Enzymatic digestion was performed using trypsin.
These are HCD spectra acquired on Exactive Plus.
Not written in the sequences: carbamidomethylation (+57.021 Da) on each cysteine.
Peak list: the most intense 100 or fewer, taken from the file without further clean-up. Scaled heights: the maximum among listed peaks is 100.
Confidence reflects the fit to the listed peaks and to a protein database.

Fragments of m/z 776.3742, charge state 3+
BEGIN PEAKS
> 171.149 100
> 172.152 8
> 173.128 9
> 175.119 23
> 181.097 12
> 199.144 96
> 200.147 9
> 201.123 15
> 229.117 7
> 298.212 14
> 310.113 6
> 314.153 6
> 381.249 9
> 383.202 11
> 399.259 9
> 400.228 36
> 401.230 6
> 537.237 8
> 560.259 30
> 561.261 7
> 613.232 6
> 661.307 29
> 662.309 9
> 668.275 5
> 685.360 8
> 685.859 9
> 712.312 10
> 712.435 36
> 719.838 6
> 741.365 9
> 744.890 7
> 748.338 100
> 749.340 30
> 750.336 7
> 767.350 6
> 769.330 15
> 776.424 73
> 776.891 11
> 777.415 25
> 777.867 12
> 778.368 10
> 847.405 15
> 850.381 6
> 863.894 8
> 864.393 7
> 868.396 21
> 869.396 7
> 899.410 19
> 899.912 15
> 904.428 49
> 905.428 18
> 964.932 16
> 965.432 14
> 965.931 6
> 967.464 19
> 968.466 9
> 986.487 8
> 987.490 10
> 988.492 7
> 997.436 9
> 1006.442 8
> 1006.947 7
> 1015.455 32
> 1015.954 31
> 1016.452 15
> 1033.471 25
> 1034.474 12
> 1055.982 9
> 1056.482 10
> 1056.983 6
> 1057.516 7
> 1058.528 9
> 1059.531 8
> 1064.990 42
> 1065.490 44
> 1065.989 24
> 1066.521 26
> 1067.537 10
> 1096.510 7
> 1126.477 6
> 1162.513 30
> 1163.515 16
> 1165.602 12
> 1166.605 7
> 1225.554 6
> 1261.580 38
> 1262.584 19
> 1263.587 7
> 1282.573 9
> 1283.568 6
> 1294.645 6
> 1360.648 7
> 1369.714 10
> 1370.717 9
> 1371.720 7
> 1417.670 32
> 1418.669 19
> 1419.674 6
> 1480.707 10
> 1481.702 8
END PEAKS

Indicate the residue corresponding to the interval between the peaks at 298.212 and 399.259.
Delta = 101.047; match: threonine (T) (residue mass 101.048).

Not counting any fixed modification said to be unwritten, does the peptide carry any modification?
No reportable modification.

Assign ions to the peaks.
175.119 [y1 +R], 400.228 [y3 +PQ], 560.259 [y4 +C], 661.307 [y5 +T], 748.338 [y6 +S], 847.405 [y7 +V], 904.428 [y8 +G], 1033.471 [y9 +E], 1162.513 [y10 +E], 1261.580 [y11 +V], 1360.648 [y12 +V], 1417.670 [y13 +G], 863.894 [y16 2+ +GDH], 899.410 [y17 2+ +A], 964.932 [y18 2+ +M], 1015.455 [y19 2+ +T], 1064.990 [y20 2+ +V], 199.144 [b2 +VV], 298.212 [b3 +V], 399.259 [b4 +T], 967.464 [b10], 1165.602 [b12 +VV], 1294.645 [b13 +E], 1480.707 [b15 +EG], 383.202 [y3-NH3], 1006.442 [y19-H2O 2+], 1055.982 [y20-H2O 2+], 381.249 [b4-H2O], 171.149 [a2], 173.128 [VT-CO internal], 201.123 [VT internal], 229.117 [VE internal], 310.113 [GDH internal], 172.152 [a2 isotope], 200.147 [b2 isotope], 401.230 [y3 isotope], 561.261 [y4 isotope], 662.309 [y5 isotope], 749.340 [y6 isotope], 750.336 [y6 2nd isotope], 864.393 [y16 2+ isotope], 899.912 [y17 2+ isotope], 905.428 [y8 isotope], 965.432 [y18 2+ isotope], 965.931 [y18 2+ 2nd isotope], 968.466 [b10 isotope], 1006.947 [y19-H2O 2+ isotope], 1015.954 [y19 2+ isotope], 1016.452 [y19 2+ 2nd isotope], 1034.474 [y9 isotope], 1056.482 [y20-H2O 2+ isotope], 1056.983 [y20-H2O 2+ 2nd isotope], 1065.490 [y20 2+ isotope], 1065.989 [y20 2+ 2nd isotope], 1163.515 [y10 isotope], 1166.605 [b12 isotope], 1262.584 [y11 isotope], 1263.587 [y11 2nd isotope], 1418.669 [y13 isotope], 1419.674 [y13 2nd isotope], 1481.702 [b15 isotope]

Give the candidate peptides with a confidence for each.
VVVTMAGDHGVVEEGVSTCPQR
Reliability: almost certain
Alternative assignments: none in contention

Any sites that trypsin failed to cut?
No.

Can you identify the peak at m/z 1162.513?
Identity of m/z 1162.513: y10 - the last 10 residues (EEGVSTCPQR), charge 1+.

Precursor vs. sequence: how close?
m/z (calc) = 776.3755; error = -1.6 ppm.